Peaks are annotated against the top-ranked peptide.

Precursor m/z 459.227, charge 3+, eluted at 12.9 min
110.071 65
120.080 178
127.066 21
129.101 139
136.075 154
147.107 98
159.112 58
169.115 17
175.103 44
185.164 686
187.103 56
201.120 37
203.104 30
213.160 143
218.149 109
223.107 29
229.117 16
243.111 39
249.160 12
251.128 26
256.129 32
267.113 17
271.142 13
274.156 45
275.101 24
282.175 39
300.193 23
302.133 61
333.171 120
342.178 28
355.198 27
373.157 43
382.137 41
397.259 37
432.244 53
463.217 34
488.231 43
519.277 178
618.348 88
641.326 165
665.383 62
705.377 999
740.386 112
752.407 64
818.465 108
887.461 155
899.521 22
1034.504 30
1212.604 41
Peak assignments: 397.259 y(3) +HLK, 641.326 y(5) +DE, 740.386 y(6) +V, 887.461 y(7) +F, 1034.504 y(8) +M(+15.99), 271.142 b(3) +VGN, 342.178 b(4) +A, 1212.604 y(11)-CH4SO, 129.101 a(2), 110.071 H immonium, 120.080 F immonium
Top candidate: VGNAM(+15.99)FVDEHLK
Match confidence: good, 90%
Matched intensity: 21%; Backbone bonds with an ion: 6 of 11; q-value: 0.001; Peptide ends: one end was not made by the enzyme; Order taken from the database: V1-N3, D8-E9, H10-K12

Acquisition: Digestion of the proteins employed trypsin.